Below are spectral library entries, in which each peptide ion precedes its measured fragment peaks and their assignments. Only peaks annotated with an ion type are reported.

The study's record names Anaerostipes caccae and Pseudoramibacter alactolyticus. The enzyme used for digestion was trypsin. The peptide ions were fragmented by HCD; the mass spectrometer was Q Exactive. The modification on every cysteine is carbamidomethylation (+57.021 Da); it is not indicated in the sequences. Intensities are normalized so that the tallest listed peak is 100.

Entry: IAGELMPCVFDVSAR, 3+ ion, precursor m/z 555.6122
120.081  38 [imm. F]
133.043  15 [imm. C(cam)]
157.133  10 [a2]
175.120  22 [y1]
185.129  11 [b2]
187.072  6 [int(GE)]
235.108  20 [int(FD-28)]
242.149  5 [b3]
243.134  5 [int(EL)]
246.155  5 [y2]
263.104  8 [int(FD)]
300.156  20 [int(GEL)]
316.162  11 [y3-17]
333.189  20 [y3]
357.159  12 [int(PCV)]
371.194  32 [b4]
432.257  61 [y4]
484.279  9 [b5]
525.756  20 [y9^2]
547.284  59 [y5]
615.321  21 [b6]
619.259  5 [int(PCVFD)]
676.341  8 [y6-18]
677.328  5 [y6-17]
694.353  100 [y6]
793.422  43 [y7]
872.409  8 [b8]
953.449  30 [y8]
1050.503  38 [y9]
Est. probability: 99%

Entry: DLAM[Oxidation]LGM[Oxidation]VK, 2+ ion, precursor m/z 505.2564
72.081  9 [imm. V]
84.081  8 [imm. K-17]
86.097  41 [imm. L/I]
88.040  12 [a1]
129.102  10 [y1-18]
130.086  5 [y1-17]
147.112  7 [y1]
157.132  2 [int(LA-28)]
185.129  2 [int(LA)]
201.123  100 [a2]
205.065  3 [int(GM[Oxidation])]
219.079  8 [int(AM[Oxidation])]
229.118  34 [b2]
246.181  4 [y2]
282.144  2 [b3-18]
300.156  14 [b3]
318.148  2 [int(M[Oxidation]LG)]
359.202  5 [y7-64^2]
386.237  7 [y4-64]
391.199  3 [y7^2]
393.212  3 [y3]
447.189  4 [b4]
450.237  16 [y4]
499.321  7 [y5-64]
563.322  21 [y5]
646.358  13 [y6-64]
710.358  9 [y6]
717.394  20 [y7-64]
781.393  16 [y7]
Est. probability: 99%